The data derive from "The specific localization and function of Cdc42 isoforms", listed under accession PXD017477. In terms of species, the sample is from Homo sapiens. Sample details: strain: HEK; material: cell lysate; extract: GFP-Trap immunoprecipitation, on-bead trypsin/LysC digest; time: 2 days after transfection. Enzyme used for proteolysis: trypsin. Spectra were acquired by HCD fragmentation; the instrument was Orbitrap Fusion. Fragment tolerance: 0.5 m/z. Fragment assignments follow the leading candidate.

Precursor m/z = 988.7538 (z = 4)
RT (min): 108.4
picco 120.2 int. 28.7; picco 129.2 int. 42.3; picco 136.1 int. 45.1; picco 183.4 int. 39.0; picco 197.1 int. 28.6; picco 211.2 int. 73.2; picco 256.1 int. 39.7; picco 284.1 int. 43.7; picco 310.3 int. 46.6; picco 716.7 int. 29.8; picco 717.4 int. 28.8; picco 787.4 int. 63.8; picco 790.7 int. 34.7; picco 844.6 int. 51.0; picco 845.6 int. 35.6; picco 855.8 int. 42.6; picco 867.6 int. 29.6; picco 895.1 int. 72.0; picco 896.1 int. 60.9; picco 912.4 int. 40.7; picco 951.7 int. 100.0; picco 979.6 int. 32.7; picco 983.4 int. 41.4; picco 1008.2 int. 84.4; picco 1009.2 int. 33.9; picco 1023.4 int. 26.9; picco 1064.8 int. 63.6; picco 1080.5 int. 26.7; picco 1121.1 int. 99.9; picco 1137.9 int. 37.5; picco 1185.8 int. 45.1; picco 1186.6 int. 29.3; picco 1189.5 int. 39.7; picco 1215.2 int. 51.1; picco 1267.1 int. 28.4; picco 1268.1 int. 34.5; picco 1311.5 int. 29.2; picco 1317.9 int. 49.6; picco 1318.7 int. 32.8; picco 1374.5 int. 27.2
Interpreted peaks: 951.7 [y(18)^2], 1121.1 [y(21)^2], 1008.2 [y(19)^2], 895.1 [y(24)^3 or y(17)^2], 1064.8 [y(20)^2], 844.6 [y(16)^2], 136.1 [imm. Y], 983.4 [b(10)], 256.1 [y(2)-H2O], 717.4 [b(14)^2], 120.2 [imm. F]
Candidate: FAAQAAHQGTASQ[+0.9840]YFMLLLLTDGAVTDVEATREAVVR - low, 40% / FAAQAAHQGTASQYFMLLLLTDGAVTDVEATREAVVR selected as M+1 - very low, 20% / FAAQAAHQ[+0.9840]GTASQYFMLLLLTDGAVTDVEATREAVVR - very low, 10% / FAAQ[+0.9840]AAHQGTASQYFMLLLLTDGAVTDVEATREAVVR - very low, 10% / another sequence or form - very low, 20%
Source protein: Copine-1 (CPNE1, Q99829)
Residues: 401-437
Species: Homo sapiens